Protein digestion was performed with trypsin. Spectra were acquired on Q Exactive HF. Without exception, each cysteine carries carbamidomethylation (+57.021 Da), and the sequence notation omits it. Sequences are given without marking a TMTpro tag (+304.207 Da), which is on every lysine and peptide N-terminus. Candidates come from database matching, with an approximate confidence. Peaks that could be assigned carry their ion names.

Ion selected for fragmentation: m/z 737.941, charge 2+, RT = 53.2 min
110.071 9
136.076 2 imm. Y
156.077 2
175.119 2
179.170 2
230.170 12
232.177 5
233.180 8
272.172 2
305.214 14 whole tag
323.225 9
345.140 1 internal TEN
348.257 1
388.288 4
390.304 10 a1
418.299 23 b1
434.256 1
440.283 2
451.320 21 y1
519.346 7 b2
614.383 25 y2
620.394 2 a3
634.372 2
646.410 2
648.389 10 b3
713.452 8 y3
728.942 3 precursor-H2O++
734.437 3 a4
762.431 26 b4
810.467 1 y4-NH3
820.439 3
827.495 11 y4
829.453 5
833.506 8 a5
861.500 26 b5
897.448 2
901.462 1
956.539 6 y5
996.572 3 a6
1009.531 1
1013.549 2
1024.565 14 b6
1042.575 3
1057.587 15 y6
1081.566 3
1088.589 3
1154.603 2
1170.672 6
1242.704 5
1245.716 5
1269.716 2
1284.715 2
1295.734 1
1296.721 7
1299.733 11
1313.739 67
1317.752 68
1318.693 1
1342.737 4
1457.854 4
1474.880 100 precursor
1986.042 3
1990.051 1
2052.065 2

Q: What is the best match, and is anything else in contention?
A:
* LTENVYK: 99%

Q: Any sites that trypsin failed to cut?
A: The peptide contains none.

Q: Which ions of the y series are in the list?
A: y1, y2, y3, y4, y5 and y6.

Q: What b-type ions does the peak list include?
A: b1, b2, b3, b4, b5 and b6.

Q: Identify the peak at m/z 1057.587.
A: Peak at m/z 1057.587, assigned y6: the last 6 residues (TENVYK), charge 1+.